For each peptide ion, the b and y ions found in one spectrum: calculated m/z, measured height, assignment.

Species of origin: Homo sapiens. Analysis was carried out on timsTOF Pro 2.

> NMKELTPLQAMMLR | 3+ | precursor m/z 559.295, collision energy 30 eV
> 550.284(47) [y4]
> 616.312(74) [b5]
> 621.321(19) [y5]
> 717.360(100) [b6]
> 749.380(15) [y6]
> 751.382(41) [b13++]
> 862.464(40) [y7]

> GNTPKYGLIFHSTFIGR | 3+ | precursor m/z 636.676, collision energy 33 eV
> 370.172(25) [b4]
> 409.219(40) [y7++]
> 482.754(36) [y8++]
> 492.293(41) [y4]
> 498.267(70) [b5]
> 546.298(38) [b10++]
> 593.341(58) [y5]
> 595.838(21) [y10++]
> 624.348(30) [y11++]
> 661.330(24) [b6]
> 680.373(100) [y6]
> 705.880(56) [y12++]
> 718.352(52) [b7]
> 782.401(11) [b14++]
> 817.432(10) [y7]
> 818.454(40) [y14++]
> 831.436(33) [b8]
> 944.520(34) [b9]
> 964.500(56) [y8]
> 1077.584(28) [y9]
> 1091.588(35) [b10]
> 1247.690(34) [y11]
> 1410.753(46) [y12]

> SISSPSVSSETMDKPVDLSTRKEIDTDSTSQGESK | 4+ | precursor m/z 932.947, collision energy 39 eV
> 201.123(86) [b2]
> 288.155(26) [b3]
> 375.187(100) [b4]
> 874.406(61) [b17++]
> 934.945(47) [y17++]
> 1039.454(12) [y10]

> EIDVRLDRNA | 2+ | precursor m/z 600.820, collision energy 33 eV
> 360.199(76) [y3]
> 475.226(83) [y4]
> 588.310(100) [y5]
> 744.411(36) [y6]
> 841.441(38) [b7]
> 958.506(60) [y8]